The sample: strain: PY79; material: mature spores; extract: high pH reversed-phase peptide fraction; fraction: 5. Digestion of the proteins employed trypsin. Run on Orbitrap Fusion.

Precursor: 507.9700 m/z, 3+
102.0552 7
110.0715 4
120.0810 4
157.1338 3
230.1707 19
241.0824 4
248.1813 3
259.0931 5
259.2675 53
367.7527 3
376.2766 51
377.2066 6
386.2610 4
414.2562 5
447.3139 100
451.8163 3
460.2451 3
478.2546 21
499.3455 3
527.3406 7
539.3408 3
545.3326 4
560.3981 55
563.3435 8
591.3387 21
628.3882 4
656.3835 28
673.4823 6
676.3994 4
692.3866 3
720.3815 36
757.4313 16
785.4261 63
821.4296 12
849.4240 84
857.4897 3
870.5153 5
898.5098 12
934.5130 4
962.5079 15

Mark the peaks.
376.28 [y1], 447.31 [y2], 560.40 [y3], 673.48 [y4], 377.21 [b1], 478.25 [b2], 591.34 [b3], 720.38 [b4], 849.42 [b5], 962.51 [b6], 414.26 [b2-CH4SO], 460.25 [b2-H2O], 527.34 [b3-CH4SO], 656.38 [b4-CH4SO], 785.43 [b5-CH4SO], 898.51 [b6-CH4SO], 563.34 [a3], 692.39 [a4], 821.43 [a5], 934.51 [a6], 241.08 [int(EE-H2O)], 259.09 [int(EE)], 102.06 [immonium E], 230.17 [tag ion]

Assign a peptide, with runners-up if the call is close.
(+229.16)-M(+15.99)TLEEILAK(+229.16) - 99%

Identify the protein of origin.
NADH dehydrogenase (ahpF, P42974), residues 185 to 193.

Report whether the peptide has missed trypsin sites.
None present.

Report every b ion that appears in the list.
b1, b2, b3, b4, b5 and b6.